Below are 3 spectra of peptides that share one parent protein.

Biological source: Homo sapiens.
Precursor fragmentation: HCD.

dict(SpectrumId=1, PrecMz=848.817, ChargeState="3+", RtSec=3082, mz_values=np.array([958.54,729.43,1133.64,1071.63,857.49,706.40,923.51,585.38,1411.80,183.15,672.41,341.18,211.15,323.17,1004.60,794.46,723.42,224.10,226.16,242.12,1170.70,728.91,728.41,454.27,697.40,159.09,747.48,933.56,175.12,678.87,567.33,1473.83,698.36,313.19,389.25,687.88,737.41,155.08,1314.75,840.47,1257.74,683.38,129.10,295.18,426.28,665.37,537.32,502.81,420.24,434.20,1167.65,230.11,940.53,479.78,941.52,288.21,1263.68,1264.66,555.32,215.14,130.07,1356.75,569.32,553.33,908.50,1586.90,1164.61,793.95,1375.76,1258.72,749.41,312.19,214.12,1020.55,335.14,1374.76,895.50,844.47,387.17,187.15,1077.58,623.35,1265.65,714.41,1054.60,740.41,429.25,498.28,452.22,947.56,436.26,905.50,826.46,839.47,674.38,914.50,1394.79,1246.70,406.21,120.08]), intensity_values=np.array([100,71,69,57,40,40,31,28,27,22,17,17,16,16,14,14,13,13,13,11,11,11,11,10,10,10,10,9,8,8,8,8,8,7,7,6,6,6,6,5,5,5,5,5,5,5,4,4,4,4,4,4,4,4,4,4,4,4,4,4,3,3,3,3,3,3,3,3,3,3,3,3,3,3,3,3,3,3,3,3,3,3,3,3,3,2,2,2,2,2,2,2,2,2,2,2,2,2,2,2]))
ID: PLPKPTLWAEPGSVITQGSPVTLR
Estimated probability: 99%
Assignments: 958.54 [y9]; 729.43 [y7]; 1133.64 [b10]; 1071.63 [y10]; 857.49 [y8]; 706.40 [y14(2+)]; 585.38 [y5]; 1411.80 [y14]; 183.15 [a2]; 672.41 [y6]; 341.18 [int PGSV]; 211.15 [b2]; 1004.60 [b9]; 723.42 [int PKPTLW]; 224.10 [int PGS-18]; 226.16 [int PK]; 242.12 [int PGS]; 1170.70 [y11]; 728.91 [b14-18(2+)+i]; 728.41 [b14-18(2+)]; 454.27 [int PGSVI]; 697.40 [y14-18(2+)]; 159.09 [imm W]; 747.48 [b7]; 933.56 [b8]; 175.12 [y1]; 678.87 [b13-18(2+)]; 567.33 [b10(2+)]; 1473.83 [b14]; 698.36 [int PTLWAE]; 389.25 [y3]; 687.88 [b13(2+)]; 737.41 [b14(2+)]; 155.08 [int PG]; 1314.75 [y13]; 840.47 [y8-17]; 1257.74 [y12]; 502.81 [b9(2+)]; 420.24 [y8-18(2+)]; 1167.65 [y22(2+)]; 230.11 [int TQ]; 940.53 [y9-18]; 479.78 [y9(2+)]; 941.52 [y9-17]; 288.21 [y2]; 555.32 [int PGSVIT]; 215.14 [int TL]; 1356.75 [b13-18]; 908.50 [b17(2+)]; 1586.90 [b15]; 793.95 [b15(2+)]; 1375.76 [b13+i]; 312.19 [int PTL]; 1020.55 [b20-17(2+)]; 1374.76 [b13]; 844.47 [b16(2+)]; 387.17 [int WAE]; 187.15 [int TL-28]; 1054.60 [y10-17]; 429.25 [y8(2+)]; 498.28 [int PTLW]; 839.47 [y8-18]

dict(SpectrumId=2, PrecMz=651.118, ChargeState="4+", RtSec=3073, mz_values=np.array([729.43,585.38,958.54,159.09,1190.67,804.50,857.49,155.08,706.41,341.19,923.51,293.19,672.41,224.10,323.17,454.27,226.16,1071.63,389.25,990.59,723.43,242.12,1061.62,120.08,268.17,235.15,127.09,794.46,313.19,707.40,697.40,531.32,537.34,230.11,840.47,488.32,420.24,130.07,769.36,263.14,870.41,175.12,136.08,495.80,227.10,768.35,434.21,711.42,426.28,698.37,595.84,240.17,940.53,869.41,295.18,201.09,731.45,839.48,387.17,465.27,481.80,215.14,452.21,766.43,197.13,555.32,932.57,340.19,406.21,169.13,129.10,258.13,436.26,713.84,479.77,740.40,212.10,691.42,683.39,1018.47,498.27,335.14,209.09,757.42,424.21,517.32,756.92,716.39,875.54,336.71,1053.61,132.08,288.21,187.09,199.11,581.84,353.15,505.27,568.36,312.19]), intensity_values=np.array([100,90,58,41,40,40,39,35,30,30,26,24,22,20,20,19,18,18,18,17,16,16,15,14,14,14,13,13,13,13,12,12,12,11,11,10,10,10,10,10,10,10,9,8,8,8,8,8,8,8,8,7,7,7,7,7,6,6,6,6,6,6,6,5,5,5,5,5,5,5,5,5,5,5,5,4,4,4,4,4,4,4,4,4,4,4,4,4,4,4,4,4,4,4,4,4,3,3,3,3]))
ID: GPLPKPTLWAEPGSVITQGSPVTLR
Estimated probability: 99%
Assignments: 729.43 [y7]; 585.38 [y5]; 958.54 [y9]; 159.09 [imm W]; 1190.67 [b11]; 804.50 [b8]; 857.49 [y8]; 155.08 [b2]; 706.41 [y14(2+)]; 341.19 [int PGSV]; 293.19 [y5(2+)]; 672.41 [y6]; 224.10 [int PGS-18]; 454.27 [int PGSVI]; 226.16 [int PK]; 1071.63 [y10]; 389.25 [y3]; 990.59 [b9]; 723.43 [int PKPTLW]; 242.12 [int PGS]; 1061.62 [b10]; 268.17 [b3]; 127.09 [a2]; 697.40 [y14-18(2+)]; 531.32 [b10(2+)]; 230.11 [int TQ]; 840.47 [y8-17]; 488.32 [y4]; 420.24 [y8-18(2+)]; 175.12 [y1]; 495.80 [b9(2+)]; 227.10 [int EP]; 711.42 [y7-18]; 595.84 [b11(2+)]; 240.17 [a3]; 940.53 [y9-18]; 201.09 [int AE]; 839.48 [y8-18]; 387.17 [int WAE]; 215.14 [int TL]; 197.13 [int PV]; 555.32 [int PGSVIT]; 169.13 [int PV-28]; 258.13 [int WA]; 479.77 [y9(2+)]; 212.10 [int TQ-18]; 691.42 [b7]; 498.27 [int PTLW]; 209.09 [int EP-18]; 757.42 [b15-18(2+)+i]; 756.92 [b15-18(2+)]; 716.39 [b14(2+)]; 336.71 [y6(2+)]; 1053.61 [y10-18]; 288.21 [y2]; 199.11 [int PT]; 312.19 [int PTL]

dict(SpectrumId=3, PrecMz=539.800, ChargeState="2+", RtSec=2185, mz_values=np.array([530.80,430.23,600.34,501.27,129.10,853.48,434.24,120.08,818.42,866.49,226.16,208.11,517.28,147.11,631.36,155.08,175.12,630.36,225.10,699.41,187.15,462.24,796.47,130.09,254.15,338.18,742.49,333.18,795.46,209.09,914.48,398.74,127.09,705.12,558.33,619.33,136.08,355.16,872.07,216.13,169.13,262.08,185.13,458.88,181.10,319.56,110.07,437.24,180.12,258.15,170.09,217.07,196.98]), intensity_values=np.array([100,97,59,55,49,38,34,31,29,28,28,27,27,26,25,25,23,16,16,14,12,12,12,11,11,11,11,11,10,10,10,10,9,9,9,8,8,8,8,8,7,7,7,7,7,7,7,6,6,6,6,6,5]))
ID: QPGPVVAPGEK
Estimated probability: 99%
Assignments: 530.80 [precursor-18(2+)]; 430.23 [y4]; 600.34 [y6]; 501.27 [y5]; 129.10 [y1-18]; 853.48 [y9]; 208.11 [b2-18]; 147.11 [y1]; 631.36 [b7-18]; 155.08 [int PG]; 699.41 [y7]; 462.24 [b5-17]; 796.47 [y8]; 130.09 [y1-17]; 254.15 [int GPV]; 333.18 [y3]; 209.09 [b2-17]; 914.48 [b10-18]; 398.74 [y8(2+)]; 127.09 [int PG-28]; 355.16 [int APGE]; 258.15 [y2-18]

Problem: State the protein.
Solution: Leukocyte immunoglobulin-like receptor subfamily A member 3 (LILRA3, Q8N6C8).

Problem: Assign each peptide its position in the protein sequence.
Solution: GPLPKPTLWAEPGSVITQGSPVTLR (24-48), PLPKPTLWAEPGSVITQGSPVTLR (25-48), QPGPVVAPGEK (231-241).

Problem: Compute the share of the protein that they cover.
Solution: Coverage = 36/439 residues = 8%.